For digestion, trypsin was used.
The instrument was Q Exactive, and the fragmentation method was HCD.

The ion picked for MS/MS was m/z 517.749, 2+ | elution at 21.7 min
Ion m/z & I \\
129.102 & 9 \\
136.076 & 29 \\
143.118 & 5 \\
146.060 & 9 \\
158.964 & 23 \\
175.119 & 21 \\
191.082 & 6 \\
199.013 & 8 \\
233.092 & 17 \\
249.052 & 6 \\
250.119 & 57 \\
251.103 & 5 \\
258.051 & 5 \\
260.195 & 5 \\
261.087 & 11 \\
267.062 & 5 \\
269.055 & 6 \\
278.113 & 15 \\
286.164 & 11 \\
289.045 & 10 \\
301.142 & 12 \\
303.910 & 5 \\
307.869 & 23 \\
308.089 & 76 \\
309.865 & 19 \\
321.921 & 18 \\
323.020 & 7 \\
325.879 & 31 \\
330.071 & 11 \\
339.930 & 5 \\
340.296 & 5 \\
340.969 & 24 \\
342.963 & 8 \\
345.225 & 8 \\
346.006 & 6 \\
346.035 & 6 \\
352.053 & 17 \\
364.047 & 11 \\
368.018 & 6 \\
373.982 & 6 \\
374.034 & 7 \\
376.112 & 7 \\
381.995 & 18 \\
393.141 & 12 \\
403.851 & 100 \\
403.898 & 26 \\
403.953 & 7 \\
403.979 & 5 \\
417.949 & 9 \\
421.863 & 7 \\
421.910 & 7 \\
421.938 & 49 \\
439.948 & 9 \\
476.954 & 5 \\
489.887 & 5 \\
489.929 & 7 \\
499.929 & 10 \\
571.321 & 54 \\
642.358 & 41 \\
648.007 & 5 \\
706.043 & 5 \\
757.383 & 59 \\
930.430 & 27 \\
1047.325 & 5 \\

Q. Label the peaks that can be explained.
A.
175.119  y_1
345.225  y_3
571.321  y_5
286.164  y_5^2+
642.358  y_6
757.383  y_7
278.113  b_2
393.141  b_3
261.087  b_2-NH3
376.112  b_3-NH3
250.119  a_2
136.076  Y immonium

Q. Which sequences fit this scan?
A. NYDAPEAVR, probability 99%